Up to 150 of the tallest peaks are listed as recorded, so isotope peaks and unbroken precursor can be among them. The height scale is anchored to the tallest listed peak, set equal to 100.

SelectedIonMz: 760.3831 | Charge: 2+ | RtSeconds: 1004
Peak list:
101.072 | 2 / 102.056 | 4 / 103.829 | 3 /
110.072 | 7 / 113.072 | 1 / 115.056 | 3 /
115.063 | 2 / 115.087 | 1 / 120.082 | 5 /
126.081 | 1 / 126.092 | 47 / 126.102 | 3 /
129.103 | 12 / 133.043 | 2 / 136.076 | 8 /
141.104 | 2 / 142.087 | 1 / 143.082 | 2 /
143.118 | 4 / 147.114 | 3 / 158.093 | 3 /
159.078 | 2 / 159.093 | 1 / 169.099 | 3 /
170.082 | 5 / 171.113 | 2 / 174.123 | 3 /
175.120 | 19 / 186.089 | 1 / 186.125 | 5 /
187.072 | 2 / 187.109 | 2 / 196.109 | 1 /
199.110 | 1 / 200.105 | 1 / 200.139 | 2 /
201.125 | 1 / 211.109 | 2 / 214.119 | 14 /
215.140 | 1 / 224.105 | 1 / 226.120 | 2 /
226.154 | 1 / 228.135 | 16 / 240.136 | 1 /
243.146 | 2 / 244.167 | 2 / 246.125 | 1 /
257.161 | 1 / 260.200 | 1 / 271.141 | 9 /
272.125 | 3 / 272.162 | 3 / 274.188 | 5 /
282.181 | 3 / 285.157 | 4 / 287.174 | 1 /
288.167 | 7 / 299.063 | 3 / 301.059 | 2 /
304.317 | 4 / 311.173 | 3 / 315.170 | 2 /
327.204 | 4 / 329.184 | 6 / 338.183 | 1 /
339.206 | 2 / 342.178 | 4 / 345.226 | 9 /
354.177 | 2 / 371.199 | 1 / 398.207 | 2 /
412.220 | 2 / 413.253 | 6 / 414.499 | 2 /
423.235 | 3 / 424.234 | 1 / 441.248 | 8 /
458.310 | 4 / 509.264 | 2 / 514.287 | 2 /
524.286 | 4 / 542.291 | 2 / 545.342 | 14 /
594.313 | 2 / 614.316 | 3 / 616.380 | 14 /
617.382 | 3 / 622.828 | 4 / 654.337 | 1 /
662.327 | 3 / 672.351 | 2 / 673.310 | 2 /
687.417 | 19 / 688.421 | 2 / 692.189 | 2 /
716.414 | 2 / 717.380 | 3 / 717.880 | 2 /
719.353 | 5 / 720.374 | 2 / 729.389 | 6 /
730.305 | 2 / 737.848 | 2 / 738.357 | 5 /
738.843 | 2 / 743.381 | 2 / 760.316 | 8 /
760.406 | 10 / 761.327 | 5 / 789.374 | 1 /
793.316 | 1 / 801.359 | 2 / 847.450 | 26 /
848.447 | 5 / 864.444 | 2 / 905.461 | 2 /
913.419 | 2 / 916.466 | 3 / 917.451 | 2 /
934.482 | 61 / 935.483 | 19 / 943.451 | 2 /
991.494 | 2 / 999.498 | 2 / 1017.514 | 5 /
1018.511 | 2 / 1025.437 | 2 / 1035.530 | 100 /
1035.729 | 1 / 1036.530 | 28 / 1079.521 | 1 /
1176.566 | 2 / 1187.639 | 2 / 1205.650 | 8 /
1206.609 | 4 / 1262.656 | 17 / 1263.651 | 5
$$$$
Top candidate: GGVGK(+86.00)TSC(+57.02)AASLAVR
Confidence: very strong, 99%
Mods: malonylation on K5 and carbamidomethylation on C8 | Calculated monoisotopic mass: 1518.7460 Da | Intensity explained: 52% | Observed mass: 1518.752 Da
Labelled peaks:
175.120 → y1
274.188 → y2
345.226 → y3
458.310 → y4
545.342 → y5
616.380 → y6
687.417 → y7
847.450 → y8
934.482 → y9
1035.530 → y10
214.119 → b3
271.141 → b4
158.093 → y1-NH3
257.161 → y2-NH3
916.466 → y9-H2O
917.451 → y9-NH3
1017.514 → y10-H2O
509.264 → y10-H2O²⁺
196.109 → b3-H2O
186.125 → a3
243.146 → a4
115.087 → internal AA-CO
143.082 → internal AA
143.118 → internal AV-CO
159.078 → internal AS
171.113 → internal AV
201.125 → internal SL
272.125 → internal GK(+86.00)
272.162 → internal ASL
371.199 → internal VGK(+86.00)
133.043 → imm(C(cam))
617.382 → y6 13C
688.421 → y7 13C
848.447 → y8 13C
935.483 → y9 13C
1018.511 → y10-H2O 13C
1036.530 → y10 13C

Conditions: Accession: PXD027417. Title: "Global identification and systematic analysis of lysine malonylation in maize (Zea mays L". The sample is from Zea mays. Urea extraction of leaf protein, TCA precipitation, trypsin digestion, high-pH reversed-phase fractionation, anti-malonyllysine antibody enrichment; EASY-nLC 1000 nanoLC with Q Exactive Plus, data-dependent MS/MS. Recorded for this sample: strain: Qingnong-11; material: young leaves; time: four-leaf stage; setting: greenhouse, 25 °C; extract: anti-malonyllysine antibody enrichment of tryptic peptides. The proteins had been digested by trypsin. The fragmentation method was HCD, and the measurements were made on Q Exactive Plus.